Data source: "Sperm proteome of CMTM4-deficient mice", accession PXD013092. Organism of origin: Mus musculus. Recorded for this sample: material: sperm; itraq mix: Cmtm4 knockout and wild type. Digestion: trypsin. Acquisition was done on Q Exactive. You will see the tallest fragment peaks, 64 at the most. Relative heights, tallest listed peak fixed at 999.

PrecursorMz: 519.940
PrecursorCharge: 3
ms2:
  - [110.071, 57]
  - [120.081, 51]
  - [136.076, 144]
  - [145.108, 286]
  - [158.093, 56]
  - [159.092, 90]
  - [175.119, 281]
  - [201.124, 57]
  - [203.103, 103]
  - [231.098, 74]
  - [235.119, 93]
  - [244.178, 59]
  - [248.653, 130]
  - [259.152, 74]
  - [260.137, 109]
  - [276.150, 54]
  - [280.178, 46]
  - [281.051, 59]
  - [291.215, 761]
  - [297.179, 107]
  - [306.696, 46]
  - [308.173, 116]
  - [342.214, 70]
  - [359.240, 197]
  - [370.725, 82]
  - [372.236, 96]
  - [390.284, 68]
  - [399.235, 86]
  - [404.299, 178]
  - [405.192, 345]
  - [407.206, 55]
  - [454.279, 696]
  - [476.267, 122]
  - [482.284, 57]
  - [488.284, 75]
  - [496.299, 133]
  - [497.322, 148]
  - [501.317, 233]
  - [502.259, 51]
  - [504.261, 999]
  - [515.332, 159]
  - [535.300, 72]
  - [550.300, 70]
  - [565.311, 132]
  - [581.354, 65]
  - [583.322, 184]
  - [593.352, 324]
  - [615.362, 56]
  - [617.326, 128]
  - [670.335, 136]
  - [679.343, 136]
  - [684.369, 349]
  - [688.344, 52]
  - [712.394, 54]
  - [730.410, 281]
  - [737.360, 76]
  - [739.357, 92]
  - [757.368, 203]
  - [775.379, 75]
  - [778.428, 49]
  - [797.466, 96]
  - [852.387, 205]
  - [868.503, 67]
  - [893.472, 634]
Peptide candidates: {"(itraq4)-NLYSDDIPHALR": "almost certain, 98%"}
Modifications: an iTRAQ 4-plex tag on the N-terminus
Chemical formula: C66[13C]3H108N19[15N]O21
Calculated mass: 1556.8069 Da
Explained intensity: 23%
Measured neutral mass: 1556.798 Da
Fragment assignments:
110.071	imm H
136.076	imm Y
145.108	tag ion
158.093	y1-NH3
175.119	y1
248.653	y4 2+
259.152	b1
297.179	y5 2+
342.214	y3-NH3
359.240	y3
372.236	b2
496.299	y4
535.300	b3
593.352	y5
737.360	b5
852.387	b6
Likely also present: (itraq4)-MEVPSSVTEYK(itraq4), charge 3, m/z 519.94; its peaks: y1 291.215, b2 405.192, y2 454.279, b3 504.261, y3 583.322, y4 684.369, b5 688.344, b6 775.379